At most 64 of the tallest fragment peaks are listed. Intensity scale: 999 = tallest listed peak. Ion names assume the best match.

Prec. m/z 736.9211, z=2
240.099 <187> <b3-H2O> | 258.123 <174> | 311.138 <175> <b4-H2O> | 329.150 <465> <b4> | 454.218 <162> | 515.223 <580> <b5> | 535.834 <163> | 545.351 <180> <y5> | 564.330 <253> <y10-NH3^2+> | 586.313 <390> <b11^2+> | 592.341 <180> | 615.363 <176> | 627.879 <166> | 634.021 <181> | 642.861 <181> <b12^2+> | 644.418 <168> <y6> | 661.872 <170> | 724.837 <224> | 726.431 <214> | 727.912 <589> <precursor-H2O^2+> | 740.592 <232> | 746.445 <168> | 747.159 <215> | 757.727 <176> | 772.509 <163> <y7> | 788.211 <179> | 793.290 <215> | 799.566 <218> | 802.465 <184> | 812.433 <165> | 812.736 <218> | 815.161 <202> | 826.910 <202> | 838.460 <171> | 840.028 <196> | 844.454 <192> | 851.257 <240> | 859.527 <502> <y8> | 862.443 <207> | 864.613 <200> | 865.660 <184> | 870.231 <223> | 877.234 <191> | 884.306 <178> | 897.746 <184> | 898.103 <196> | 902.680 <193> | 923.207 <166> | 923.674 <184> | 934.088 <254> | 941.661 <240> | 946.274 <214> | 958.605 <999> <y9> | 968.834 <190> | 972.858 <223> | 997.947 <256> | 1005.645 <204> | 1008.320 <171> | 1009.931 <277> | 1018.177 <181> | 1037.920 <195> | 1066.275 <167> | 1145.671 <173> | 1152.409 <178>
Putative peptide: [Acetyl]-AGSAWVSKVSRLLG (99%)
Modifications: acetylation on the N-terminus | Chemical formula: C66H109N19O19 | Calculated mass: 1471.8147 Da | Precursor error: +8.8 ppm | Source protein: Isocitrate dehydrogenase [NAD] subunit alpha, mitochondrial (Idh3a, Q9D6R2) | Position in protein: 2-15 | Taxon: Mus musculus

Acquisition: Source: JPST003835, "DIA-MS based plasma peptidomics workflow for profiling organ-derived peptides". Derived from Mus musculus. Sample details: material: liver; extract: endogenous peptide extract. No protease was used to prepare these peptides. MS instrument: timsTOF HT.